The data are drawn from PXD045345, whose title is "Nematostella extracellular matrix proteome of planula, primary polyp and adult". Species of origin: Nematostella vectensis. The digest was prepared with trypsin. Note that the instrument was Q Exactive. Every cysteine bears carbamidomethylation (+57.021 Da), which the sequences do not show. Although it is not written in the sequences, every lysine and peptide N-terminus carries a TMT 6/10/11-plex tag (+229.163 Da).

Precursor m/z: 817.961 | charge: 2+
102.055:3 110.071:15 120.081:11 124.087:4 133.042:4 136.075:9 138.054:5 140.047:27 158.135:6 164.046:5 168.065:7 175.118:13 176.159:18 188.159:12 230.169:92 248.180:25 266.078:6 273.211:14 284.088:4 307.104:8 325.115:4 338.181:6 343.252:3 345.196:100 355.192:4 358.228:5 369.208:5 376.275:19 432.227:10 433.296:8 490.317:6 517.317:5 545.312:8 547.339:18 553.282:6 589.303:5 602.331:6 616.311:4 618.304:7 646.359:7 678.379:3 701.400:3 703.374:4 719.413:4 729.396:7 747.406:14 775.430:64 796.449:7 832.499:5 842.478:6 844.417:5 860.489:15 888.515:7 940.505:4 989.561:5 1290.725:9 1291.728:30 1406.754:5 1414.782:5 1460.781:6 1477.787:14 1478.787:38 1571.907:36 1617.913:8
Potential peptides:
- N(deam)SLTTLPMGGGK | very high, 99%
Mods: deamidation on N1; Chemical formula: C65[13C]8H125N15[15N]2O22S; Calculated mass: 1633.9115 Da; Explained intensity: 50%
Fragment matches: tag ion (230.17), b1 (345.20), y1 (376.28), b2 (432.23), y2 (433.30), y3 (490.32), a3 (517.32), b3 (545.31), y4 (547.34), b4 (646.36), y5 (678.38), a5 (719.41), b5-H2O (729.40), b5 (747.41), y6 (775.43), a6 (832.50), b6-H2O (842.48), b6 (860.49), y7 (888.52), y8 (989.56), y11 (1290.73)